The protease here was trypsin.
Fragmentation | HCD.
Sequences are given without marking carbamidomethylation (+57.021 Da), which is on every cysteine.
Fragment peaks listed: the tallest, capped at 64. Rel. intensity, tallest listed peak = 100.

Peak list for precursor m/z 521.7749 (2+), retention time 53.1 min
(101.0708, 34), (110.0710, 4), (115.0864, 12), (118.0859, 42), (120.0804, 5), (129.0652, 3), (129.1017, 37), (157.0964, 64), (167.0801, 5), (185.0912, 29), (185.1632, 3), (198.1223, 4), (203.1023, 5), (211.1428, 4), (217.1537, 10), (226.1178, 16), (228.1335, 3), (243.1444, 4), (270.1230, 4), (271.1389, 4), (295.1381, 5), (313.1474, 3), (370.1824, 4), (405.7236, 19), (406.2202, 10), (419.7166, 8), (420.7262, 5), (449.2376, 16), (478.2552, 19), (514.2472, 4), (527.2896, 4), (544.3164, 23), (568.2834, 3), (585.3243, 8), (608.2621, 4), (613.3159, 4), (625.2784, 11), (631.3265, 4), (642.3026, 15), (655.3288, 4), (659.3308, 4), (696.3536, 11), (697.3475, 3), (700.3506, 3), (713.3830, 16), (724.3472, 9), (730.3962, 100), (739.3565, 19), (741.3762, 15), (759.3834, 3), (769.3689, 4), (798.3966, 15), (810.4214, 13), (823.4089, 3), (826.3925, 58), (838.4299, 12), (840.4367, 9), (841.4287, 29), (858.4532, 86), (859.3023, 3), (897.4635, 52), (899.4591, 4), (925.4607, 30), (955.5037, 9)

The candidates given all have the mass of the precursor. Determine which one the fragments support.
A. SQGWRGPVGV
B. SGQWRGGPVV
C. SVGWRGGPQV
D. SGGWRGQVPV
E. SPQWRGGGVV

E

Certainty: 0.99
What each peak is: 101.0708 (imm Q), 118.0859 (y1), 157.0964 (a2), 167.0801 (b2-H2O), 185.0912 (b2), 198.1223 (int(PQ-CO)), 217.1537 (y2), 226.1178 (int(PQ)), 271.1389 (int(GGGV)), 295.1381 (b3-H2O), 313.1474 (b3), 478.2552 (y9++), 527.2896 (y6-NH3), 544.3164 (y6), 655.3288 (b5), 730.3962 (y7), 741.3762 (a7), 769.3689 (b7), 798.3966 (a8), 826.3925 (b8), 841.4287 (y8-NH3), 858.4532 (y8), 897.4635 (a9), 925.4607 (b9), 955.5037 (y9)